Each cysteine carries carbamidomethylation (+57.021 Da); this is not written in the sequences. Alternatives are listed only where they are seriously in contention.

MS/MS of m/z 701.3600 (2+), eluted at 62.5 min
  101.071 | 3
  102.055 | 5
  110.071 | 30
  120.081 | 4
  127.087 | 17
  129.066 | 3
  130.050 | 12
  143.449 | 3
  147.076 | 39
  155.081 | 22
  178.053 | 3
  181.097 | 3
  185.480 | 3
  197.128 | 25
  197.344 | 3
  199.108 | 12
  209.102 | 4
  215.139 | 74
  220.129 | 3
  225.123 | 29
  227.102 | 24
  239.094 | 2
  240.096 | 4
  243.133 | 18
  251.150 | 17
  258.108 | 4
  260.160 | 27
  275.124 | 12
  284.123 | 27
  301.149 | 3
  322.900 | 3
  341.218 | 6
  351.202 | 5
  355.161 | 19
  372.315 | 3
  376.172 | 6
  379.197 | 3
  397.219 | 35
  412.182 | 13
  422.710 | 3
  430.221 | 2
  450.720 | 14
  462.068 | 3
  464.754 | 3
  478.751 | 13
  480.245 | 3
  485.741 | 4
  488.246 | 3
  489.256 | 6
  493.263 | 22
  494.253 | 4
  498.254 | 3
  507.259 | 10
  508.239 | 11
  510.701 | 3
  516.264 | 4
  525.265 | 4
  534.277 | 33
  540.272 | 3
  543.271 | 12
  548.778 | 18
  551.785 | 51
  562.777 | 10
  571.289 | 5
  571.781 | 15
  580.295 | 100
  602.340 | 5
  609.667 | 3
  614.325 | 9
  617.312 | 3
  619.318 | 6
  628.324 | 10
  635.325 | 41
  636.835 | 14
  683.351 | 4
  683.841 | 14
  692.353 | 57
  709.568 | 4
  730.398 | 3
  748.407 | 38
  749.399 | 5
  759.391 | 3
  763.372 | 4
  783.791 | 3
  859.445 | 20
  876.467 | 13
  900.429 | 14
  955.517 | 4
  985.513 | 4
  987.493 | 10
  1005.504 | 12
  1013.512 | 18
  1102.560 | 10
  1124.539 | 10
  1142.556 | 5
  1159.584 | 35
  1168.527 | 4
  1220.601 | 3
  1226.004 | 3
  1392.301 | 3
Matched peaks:
m/z 101.07: immonium Q
m/z 102.06: a1
m/z 110.07: immonium H
m/z 127.09: internal-GP-CO
m/z 129.07: y1-H2O
m/z 130.05: y1-NH3
m/z 147.08: y1
m/z 155.08: internal-GP
m/z 199.11: internal-PE-CO
m/z 215.14: a2
m/z 225.12: b2-H2O
m/z 227.10: internal-PE
m/z 240.10: internal-EQ-H2O
m/z 243.13: b2
m/z 251.15: internal-HL
m/z 258.11: internal-EQ
m/z 260.16: y2
m/z 275.12: internal-HH
m/z 284.12: internal-GPE
m/z 355.16: internal-PEQ
m/z 376.17: internal-THH
m/z 379.20: b4-H2O
m/z 397.22: y3
m/z 412.18: internal-GPEQ
m/z 430.22: y7-NH3^2+
m/z 489.26: internal-LTHH
m/z 494.25: b9-H2O^2+
m/z 508.24: b5-H2O
m/z 516.26: y4-H2O
m/z 534.28: y4
m/z 543.27: y9-NH3^2+
m/z 551.79: y9^2+
m/z 562.78: b10-H2O^2+
m/z 571.29: y10-H2O^2+
m/z 571.78: b10^2+
m/z 580.30: y10^2+
m/z 617.31: y5-H2O
m/z 619.32: b11-H2O^2+
m/z 628.32: b11^2+
m/z 635.33: y5
m/z 636.84: y11^2+
m/z 692.35: precursor-H2O^2+
m/z 730.40: y6-H2O
m/z 748.41: y6
m/z 859.45: y7-NH3
m/z 876.47: y7
m/z 987.49: b9-H2O
m/z 1005.50: b9
m/z 1102.56: y9
m/z 1124.54: b10-H2O
m/z 1142.56: b10
m/z 1159.58: y10
Possible peptides:
* ELGPEQLTHHLQ (very strong)
Mods: none
Intensity explained: 78%
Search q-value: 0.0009
Measured neutral mass: 1400.705 Da

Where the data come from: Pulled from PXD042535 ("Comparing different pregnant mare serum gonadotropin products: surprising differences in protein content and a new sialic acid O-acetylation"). The sample was sourced from Equus caballus. Experimental condition: material: pregnant mare serum gonadotropin product; product: company D. The digest was prepared with trypsin. Source instrument: Q Exactive.